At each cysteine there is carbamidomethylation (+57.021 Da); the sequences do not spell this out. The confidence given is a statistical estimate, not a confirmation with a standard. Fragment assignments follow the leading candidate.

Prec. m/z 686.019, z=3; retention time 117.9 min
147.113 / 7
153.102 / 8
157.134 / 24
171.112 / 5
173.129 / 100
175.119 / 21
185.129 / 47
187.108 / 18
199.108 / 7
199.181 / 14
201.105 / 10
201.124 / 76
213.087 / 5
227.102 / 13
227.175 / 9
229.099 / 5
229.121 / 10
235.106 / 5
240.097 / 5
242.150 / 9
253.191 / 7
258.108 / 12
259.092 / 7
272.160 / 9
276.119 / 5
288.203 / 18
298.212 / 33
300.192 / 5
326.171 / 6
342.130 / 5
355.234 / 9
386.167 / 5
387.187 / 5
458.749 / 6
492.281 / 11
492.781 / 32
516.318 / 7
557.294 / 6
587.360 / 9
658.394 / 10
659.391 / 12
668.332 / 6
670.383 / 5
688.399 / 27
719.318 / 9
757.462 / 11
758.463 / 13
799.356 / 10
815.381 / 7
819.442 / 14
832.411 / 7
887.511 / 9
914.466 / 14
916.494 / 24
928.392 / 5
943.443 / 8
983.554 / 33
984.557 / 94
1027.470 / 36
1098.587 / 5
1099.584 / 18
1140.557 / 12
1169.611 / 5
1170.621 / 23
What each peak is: y1 +R = 175.12; y2 +I = 288.20; y4 +VE = 516.32; y5 +A = 587.36; y6 +T = 688.40; y7 +M = 819.44; y8 +P = 916.49; y8++ = 458.75; y16++ = 914.47; b2 +VE = 229.12; b7 = 815.38; b9 +PD = 1027.47; b10 +L = 1140.56; y6-H2O = 670.38; a2 = 201.12; internal PDL = 326.17
Shortlist:
1. VESIDRDPDLPMTAVEIR (prob. 99%)
Intensity explained: 29%
Bond coverage: 10 of 17
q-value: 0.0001
Neutral mass: 2055.035 Da
Order taken from the database: V1-E2, S3-D7, P8-D9, V15-E16
Looks chimeric with: SLADPEVQEILR (2+, m/z 685.37): b3 = 272.16; b4 = 387.19; y5 = 658.39; y6 = 757.46; y8 = 983.55; y9 = 1098.59; y10 = 1169.61

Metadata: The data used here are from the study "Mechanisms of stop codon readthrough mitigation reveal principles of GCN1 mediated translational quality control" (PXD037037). Species listed for the study: Caenorhabditis elegans and Homo sapiens. Digestion of the proteins employed trypsin. Tandem mass spectra were obtained on Q Exactive HF by means of HCD fragmentation.